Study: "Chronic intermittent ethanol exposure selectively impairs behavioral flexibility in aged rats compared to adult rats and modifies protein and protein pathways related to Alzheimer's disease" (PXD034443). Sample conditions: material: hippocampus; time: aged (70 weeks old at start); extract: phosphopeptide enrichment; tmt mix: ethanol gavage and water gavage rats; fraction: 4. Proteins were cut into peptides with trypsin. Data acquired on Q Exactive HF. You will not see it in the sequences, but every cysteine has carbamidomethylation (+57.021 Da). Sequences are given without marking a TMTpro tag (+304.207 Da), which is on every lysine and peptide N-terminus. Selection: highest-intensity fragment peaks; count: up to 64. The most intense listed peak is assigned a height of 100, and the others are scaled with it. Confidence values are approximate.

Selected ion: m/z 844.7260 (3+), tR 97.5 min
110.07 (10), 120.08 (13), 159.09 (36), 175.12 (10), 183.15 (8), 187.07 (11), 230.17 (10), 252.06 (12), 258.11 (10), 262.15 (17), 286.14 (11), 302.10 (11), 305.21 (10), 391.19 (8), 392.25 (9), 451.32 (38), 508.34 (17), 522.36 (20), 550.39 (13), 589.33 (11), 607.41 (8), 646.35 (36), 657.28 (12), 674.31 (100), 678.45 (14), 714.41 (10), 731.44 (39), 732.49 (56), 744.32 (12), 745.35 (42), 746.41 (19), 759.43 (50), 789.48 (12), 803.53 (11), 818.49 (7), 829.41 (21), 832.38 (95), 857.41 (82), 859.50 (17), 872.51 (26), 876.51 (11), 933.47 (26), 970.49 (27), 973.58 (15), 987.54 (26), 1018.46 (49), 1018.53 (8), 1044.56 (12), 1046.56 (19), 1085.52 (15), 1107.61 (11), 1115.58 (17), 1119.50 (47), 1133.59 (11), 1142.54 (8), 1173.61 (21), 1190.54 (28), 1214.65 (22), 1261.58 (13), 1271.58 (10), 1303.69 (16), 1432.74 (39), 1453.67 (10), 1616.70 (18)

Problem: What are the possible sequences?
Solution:
1. SQS[Phospho]GILDGEAATWSAPGEESR - confident, 98%

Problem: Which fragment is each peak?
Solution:
159.09 → W immonium
175.12 → y1+
187.07 → int(GE)
258.11 → int(GEA)
262.15 → y2+
286.14 → int(LDG)
302.10 → int(DGE)
305.21 → intact tag
391.19 → y3+
392.25 → b1+
589.33 → b3-H3PO4+
646.35 → b4-H3PO4+
657.28 → y6-NH3+
674.31 → y6+
744.32 → b4+
745.35 → y7+
759.43 → b5-H3PO4+
829.41 → a5+
832.38 → y8+
857.41 → b5+
872.51 → b6-H3PO4+
970.49 → b6+
987.54 → b7-H3PO4+
1018.46 → y9+
1044.56 → b8-H3PO4+
1085.52 → b7+
1119.50 → y10+
1142.54 → b8+
1173.61 → b9-H3PO4+
1190.54 → y11+
1261.58 → y12+
1271.58 → b9+

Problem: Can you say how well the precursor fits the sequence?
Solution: Calculated m/z: 844.7240; error: +2.4 ppm.

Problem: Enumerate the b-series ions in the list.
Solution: b1, b4, b5, b6, b7, b8 and b9.

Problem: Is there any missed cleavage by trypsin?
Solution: No.